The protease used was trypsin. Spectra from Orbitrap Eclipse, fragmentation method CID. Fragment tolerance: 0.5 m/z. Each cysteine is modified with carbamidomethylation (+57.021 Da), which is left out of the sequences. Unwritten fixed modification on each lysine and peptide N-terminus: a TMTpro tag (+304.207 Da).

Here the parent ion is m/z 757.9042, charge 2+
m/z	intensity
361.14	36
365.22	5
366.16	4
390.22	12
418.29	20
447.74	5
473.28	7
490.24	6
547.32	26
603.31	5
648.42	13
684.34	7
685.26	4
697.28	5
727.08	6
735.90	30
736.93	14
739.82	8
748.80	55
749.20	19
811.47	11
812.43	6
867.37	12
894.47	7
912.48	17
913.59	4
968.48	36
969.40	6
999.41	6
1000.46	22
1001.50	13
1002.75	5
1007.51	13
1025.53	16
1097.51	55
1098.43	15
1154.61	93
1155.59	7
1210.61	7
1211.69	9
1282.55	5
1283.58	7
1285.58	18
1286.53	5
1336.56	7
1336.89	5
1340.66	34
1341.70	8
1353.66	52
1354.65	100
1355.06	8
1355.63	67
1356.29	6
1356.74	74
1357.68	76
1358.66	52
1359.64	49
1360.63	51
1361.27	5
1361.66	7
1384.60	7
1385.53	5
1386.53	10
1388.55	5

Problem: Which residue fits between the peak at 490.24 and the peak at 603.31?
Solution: The distance between the peaks is 113.07, which fits the residue mass of leucine or isoleucine (L/I), 113.08.

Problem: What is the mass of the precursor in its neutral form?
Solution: Taking the proton mass 1.00728 off the m/z and then multiplying by 2 gives 1513.794 Da.

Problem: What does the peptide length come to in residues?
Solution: Residues: 10.

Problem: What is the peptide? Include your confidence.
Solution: {"LETYTIEGER": 0.99}

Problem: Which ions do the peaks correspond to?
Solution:
361.14: y_3
390.22: a_1
418.29: b_1
473.28: y_4-NH3
490.24: y_4
547.32: b_2
603.31: y_5
648.42: b_3
748.80: p-H2O 2+
811.47: b_4
812.43: b_4 isotope
867.37: y_7
894.47: b_5-H2O
912.48: b_5
913.59: b_5 isotope
968.48: y_8
969.40: y_8 isotope
1007.51: b_6-H2O
1025.53: b_6
1097.51: y_9
1098.43: y_9 isotope
1154.61: b_7
1155.59: b_7 isotope
1211.69: b_8
1340.66: b_9
1341.70: b_9 isotope

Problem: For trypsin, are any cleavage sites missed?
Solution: None were missed.

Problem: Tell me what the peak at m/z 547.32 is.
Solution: That peak, m/z 547.32, is b_2: the first 2 residues (LE), charge 1+.